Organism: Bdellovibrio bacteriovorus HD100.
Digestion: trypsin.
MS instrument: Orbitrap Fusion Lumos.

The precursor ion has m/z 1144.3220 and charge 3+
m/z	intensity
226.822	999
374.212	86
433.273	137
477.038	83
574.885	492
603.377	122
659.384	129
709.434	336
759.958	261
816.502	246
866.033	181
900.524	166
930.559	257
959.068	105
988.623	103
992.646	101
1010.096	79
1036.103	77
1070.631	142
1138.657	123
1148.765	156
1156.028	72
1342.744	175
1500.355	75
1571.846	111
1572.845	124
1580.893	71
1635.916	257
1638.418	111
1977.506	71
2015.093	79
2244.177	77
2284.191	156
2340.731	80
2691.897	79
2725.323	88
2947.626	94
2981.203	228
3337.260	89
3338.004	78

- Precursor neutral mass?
  Using (m/z − 1.00728) × 3, the mass is 3429.944 Da.

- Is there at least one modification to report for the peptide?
  Yes. Reportable: a TMTpro tag on the N-terminus and a TMTpro tag on K5.

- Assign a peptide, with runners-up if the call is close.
  1. (+304.21)-QGLLK(+304.21)PGDTIVEGTAGNTGIGLATLAAQR (99%)

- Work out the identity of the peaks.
  574.885 is b5^2, 709.434 is b8^2, 759.958 is b9^2, 930.559 is b12^2, 816.502 is b10^2, 866.033 is b11^2, 1342.744 is y14, 900.524 is y9, 1148.765 is b5, 1070.631 is y11, 433.273 is b1, 659.384 is y6, 1572.845 is y17+i, 1138.657 is precursor-NH3^3, 603.377 is b3, 1571.846 is y17, 959.068 is b13^2, 374.212 is y3, 1036.103 is b15-H2O^2

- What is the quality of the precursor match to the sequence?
  The error is 0.0 ppm relative to the theoretical m/z of 1144.3220.